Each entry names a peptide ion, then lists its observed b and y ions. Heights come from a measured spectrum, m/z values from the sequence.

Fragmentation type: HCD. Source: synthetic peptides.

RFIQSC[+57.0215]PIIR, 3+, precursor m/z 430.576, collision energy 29
(175.119, 99) y1
(249.674, 132) y4^2
(273.163, 72) b4^2
(288.203, 82) y2
(304.177, 67) b2
(316.679, 24) b5^2
(329.689, 10) y5^2
(373.205, 3) y6^2
(401.287, 89) y3
(417.261, 265) b3
(498.340, 1000) y4
(545.319, 261) b4
(632.352, 175) b5
(658.370, 61) y5
(745.403, 91) y6
(792.382, 37) b6

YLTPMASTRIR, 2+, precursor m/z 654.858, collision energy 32
(175.119, 483) y1
(277.155, 646) b2
(288.203, 38) y2
(378.202, 111) b3
(466.261, 1000) y8^2
(516.785, 564) y9^2
(573.327, 153) y10^2
(606.296, 51) b5
(632.384, 97) y5
(931.514, 513) y8
(1021.514, 100) b9
(1032.562, 172) y9
(1134.598, 54) b10

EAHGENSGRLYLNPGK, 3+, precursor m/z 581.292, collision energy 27
(147.113, 302) y1
(201.087, 35) b2
(204.134, 92) y2
(301.187, 435) y3
(338.146, 230) b3
(395.167, 45) b4
(415.230, 39) y4
(469.707, 28) b9^2
(528.314, 23) y5
(552.812, 27) y10^2
(607.781, 105) b11^2
(609.833, 122) y11^2
(664.323, 110) b12^2
(674.354, 132) y12^2
(691.377, 23) y6
(702.865, 1000) y13^2
(721.345, 563) b13^2
(769.871, 32) b14^2
(771.395, 239) y14^2
(798.382, 263) b15^2
(804.461, 36) y7
(938.407, 24) b9

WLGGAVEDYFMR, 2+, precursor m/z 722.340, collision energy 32
(175.119, 53) y1
(300.171, 105) b2
(306.159, 15) y2
(357.192, 25) b3
(453.228, 25) y3
(485.251, 14) b5
(616.291, 192) y4
(713.362, 16) b7
(731.318, 105) y5
(860.361, 174) y6
(959.429, 158) y7
(1030.466, 72) y8
(1087.488, 135) y9
(1144.509, 1000) y10
(1257.593, 204) y11

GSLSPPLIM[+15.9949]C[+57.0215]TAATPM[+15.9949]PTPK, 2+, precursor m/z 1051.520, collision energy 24
(244.166, 31) y2
(258.145, 15) b3
(345.177, 50) b4
(442.230, 17) b5
(442.266, 15) y4
(539.282, 6) b6
(652.366, 46) b7
(686.354, 79) y6
(765.451, 75) b8
(787.402, 44) y7
(830.909, 15) y15^2
(858.439, 24) y8
(879.435, 1000) y16^2
(912.486, 21) b9
(922.951, 96) y17^2
(929.476, 17) y9
(979.493, 12) y18^2
(1023.009, 6) y19^2
(1030.524, 19) y10
(1072.517, 16) b10
(1190.554, 27) y11
(1244.601, 6) b12
(1315.638, 10) b13
(1337.590, 72) y12
(1416.686, 18) b14
(1450.674, 25) y13
(1660.774, 30) b16
(1660.811, 30) y15
(1757.863, 22) y16

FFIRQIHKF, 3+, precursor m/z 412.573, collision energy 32
(166.086, 1000) y1
(294.181, 928) y2
(414.746, 89) y6^2
(431.240, 166) y3
(471.288, 706) y7^2
(535.817, 165) b8^2
(544.822, 668) y8^2
(692.388, 71) b5
(805.472, 111) b6

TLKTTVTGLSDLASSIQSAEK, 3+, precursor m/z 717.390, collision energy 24
(147.113, 60) y1
(215.139, 82) b2
(276.155, 60) y2
(338.187, 9) y6^2
(343.234, 18) b3
(347.193, 55) y3
(381.703, 9) y7^2
(401.737, 41) b8^2
(425.219, 29) y8^2
(434.225, 213) y4
(444.282, 95) b4
(458.279, 131) b9^2
(460.738, 23) y9^2
(501.795, 79) b10^2
(517.280, 34) y10^2
(545.329, 17) b5
(559.309, 382) b11^2
(562.283, 211) y5
(574.793, 11) y11^2
(615.851, 156) b12^2
(618.309, 30) y12^2
(644.398, 105) b6
(651.369, 117) b13^2
(674.851, 8) y13^2
(675.367, 214) y6
(694.885, 48) b14^2
(738.401, 19) b15^2
(745.445, 66) b7
(753.886, 15) y15^2
(762.399, 352) y7
(802.467, 149) b8
(849.431, 1000) y8
(858.973, 21) b17^2
(915.551, 98) b9
(920.468, 751) y9
(968.515, 24) y19^2
(1002.583, 40) b10
(1033.552, 89) y10
(1117.610, 242) b11
(1148.579, 85) y11
(1230.694, 24) b12
(1235.611, 76) y12
(1301.731, 13) b13